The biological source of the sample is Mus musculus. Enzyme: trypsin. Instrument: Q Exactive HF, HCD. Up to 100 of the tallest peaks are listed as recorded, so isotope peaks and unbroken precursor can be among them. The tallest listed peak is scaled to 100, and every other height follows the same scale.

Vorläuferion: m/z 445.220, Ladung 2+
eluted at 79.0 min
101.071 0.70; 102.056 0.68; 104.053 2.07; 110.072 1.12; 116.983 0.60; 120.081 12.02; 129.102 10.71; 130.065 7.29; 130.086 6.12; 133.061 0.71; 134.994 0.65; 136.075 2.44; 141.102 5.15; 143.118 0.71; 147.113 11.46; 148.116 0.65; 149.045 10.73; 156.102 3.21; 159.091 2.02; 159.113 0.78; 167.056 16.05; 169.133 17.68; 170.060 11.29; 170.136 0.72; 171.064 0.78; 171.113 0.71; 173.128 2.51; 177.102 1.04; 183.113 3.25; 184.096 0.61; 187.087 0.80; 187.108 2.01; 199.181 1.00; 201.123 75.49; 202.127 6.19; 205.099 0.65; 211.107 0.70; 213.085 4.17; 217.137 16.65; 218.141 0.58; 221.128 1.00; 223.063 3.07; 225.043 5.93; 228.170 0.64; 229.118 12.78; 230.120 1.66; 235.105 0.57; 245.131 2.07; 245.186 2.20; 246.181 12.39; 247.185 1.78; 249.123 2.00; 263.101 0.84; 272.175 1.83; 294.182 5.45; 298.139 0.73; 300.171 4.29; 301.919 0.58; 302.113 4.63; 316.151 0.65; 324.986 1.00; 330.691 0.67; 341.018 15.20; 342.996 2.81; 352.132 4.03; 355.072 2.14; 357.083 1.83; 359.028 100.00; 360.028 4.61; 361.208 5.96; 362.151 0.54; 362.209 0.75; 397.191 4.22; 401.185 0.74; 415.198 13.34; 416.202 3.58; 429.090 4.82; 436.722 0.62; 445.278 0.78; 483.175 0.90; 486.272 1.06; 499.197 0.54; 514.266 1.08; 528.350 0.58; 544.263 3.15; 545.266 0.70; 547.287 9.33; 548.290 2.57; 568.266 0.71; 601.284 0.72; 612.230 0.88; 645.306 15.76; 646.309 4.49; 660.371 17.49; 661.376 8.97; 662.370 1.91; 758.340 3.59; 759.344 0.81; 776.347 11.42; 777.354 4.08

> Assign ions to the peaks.
104.053: M immonium, 120.081: F immonium, 129.102: y1-H2O, 130.086: y1-NH3, 147.113: y1, 148.116: y1 iso1, 217.137: a2, 218.141: a2 iso1, 245.131: b2, 294.182: y2, 397.191: y3, 544.263: y4, 545.266: y4 iso1, 645.306: y5, 646.309: y5 iso1, 758.340: y6-H2O, 759.344: y6-H2O iso1, 776.347: y6, 777.354: y6 iso1

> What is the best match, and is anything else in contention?
IMTFCFK
Confidence: very high, 99%